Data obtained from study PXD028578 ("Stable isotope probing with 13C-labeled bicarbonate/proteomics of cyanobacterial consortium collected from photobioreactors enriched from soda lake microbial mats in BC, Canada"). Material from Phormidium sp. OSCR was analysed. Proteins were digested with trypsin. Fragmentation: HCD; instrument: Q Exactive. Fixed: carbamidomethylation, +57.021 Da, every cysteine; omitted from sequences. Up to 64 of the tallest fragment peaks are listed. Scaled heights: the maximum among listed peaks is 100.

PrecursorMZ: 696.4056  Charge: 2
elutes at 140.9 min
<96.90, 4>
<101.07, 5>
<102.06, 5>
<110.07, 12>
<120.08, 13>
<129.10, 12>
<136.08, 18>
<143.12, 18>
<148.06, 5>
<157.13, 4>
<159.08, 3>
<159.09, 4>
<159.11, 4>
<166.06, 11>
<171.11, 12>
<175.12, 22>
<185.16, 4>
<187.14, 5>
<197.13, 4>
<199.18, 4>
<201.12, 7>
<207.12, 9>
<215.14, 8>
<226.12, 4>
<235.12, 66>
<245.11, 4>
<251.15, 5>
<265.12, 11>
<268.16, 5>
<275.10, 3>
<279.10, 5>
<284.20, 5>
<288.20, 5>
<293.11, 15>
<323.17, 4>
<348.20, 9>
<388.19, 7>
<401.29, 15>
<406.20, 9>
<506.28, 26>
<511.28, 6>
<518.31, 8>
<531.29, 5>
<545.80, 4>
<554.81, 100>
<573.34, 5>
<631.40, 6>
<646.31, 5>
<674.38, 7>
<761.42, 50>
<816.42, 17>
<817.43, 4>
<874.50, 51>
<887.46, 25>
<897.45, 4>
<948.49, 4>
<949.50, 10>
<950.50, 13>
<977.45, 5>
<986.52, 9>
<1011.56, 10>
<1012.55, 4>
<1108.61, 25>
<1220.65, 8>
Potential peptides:
* LGIPHISTGDILR [99%]
PTMs: none
Elemental formula: C62H106N18O18
Theoretical neutral mass: 1390.7932 Da
Share of listed intensity explained: 62%
Order taken from the database: L1-G2, G9-D10
Fragment matches: 554.81 is y10²⁺; 235.12 is internal PH; 874.50 is y8; 761.42 is y7; 506.28 is y9²⁺; 1108.61 is y10; 175.12 is y1; 143.12 is a2; 401.29 is y3; 171.11 is b2; 110.07 is immonium H; 1011.56 is y9; 207.12 is internal PH-CO; 348.20 is internal IPH; 518.31 is b5; 674.38 is y6; 201.12 is internal IS; 631.40 is b6; 573.34 is y5; 268.16 is internal GIP; 251.15 is internal HI; 288.20 is y2; 284.20 is b3; 545.80 is y10-H2O²⁺; 159.08 is internal TG